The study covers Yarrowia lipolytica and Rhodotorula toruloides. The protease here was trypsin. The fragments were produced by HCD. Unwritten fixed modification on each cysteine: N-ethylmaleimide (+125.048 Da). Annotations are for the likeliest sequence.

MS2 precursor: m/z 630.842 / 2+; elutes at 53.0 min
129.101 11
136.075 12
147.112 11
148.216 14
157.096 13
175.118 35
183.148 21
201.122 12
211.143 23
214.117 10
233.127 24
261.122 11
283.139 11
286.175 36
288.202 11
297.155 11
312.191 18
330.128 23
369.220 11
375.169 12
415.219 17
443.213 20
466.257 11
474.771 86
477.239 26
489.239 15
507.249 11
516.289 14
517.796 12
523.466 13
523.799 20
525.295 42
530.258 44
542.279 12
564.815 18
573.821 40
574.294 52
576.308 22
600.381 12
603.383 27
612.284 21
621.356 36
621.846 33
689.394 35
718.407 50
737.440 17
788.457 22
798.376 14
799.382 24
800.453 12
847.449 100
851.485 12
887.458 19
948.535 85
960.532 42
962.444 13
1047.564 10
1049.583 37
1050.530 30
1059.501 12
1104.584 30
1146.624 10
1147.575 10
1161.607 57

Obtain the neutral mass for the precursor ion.
Multiplying (m/z − 1.00728) by 2 gives a neutral mass of 1259.669 Da.

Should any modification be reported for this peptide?
None to report.

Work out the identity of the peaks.
847.45 → y7
1161.61 → y11
718.41 → y6
960.53 → y8
175.12 → y1
1104.58 → y10
603.38 → y5
415.22 → y7-H2O²⁺
157.10 → b2
129.10 → a2
283.14 → b4-H2O
288.20 → y2
214.12 → b3
1047.56 → y9

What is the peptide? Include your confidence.
VGGSLEDTTLIR
Conf.: confident, 99%

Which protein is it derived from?
T-complex protein 1 subunit epsilon (FGENESH: predicted gene_17.4, A0A0K3CS15, Rhodotorula toruloides), residues 218 to 229; it is shared, with other genes numbering 2.

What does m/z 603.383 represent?
m/z 603.383 is labelled y5, which refers to the last 5 residues (TTLIR), charge 1+.

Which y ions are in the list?
y1, y2, y5, y6, y7, y8, y9, y10 and y11.

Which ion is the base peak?
The ion y7 gives the peak at m/z 847.449; it corresponds to the last 7 residues (EDTTLIR), charge 1+.